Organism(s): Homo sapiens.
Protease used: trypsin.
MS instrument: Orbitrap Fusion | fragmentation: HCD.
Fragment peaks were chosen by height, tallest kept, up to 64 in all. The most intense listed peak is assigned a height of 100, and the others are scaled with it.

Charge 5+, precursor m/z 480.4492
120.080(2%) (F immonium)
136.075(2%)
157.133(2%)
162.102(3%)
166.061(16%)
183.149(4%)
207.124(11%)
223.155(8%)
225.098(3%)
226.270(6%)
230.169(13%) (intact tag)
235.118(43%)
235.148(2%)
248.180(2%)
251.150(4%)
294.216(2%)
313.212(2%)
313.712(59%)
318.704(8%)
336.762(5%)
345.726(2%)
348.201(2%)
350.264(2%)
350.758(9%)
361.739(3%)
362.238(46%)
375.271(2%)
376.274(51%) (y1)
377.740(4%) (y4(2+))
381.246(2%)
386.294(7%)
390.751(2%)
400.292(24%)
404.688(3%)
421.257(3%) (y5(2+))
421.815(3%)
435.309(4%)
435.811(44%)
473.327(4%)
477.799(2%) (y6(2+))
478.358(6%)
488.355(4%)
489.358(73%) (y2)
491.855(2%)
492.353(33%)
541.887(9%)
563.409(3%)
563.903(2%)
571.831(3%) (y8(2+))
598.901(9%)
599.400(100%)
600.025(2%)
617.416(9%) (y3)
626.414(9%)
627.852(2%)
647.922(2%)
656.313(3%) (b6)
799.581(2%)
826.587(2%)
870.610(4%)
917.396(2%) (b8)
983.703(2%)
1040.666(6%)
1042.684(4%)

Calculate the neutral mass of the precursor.
Taking the proton mass 1.00728 off the m/z and then multiplying by 5 gives 2397.210 Da.

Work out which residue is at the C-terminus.
K, that is, lysine.

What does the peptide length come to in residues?
19 amino acid residues.

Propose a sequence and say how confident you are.
- VAHSFNC(cam)TPIEGMLSHQLK(tmt)	99%

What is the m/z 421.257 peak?
m/z 421.257 corresponds to y5(2+), i.e. the last 5 residues (SHQLK), charge 2+.

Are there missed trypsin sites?
Zero missed sites.

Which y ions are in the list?
y1, y2, y3, y4, y5, y6 and y8.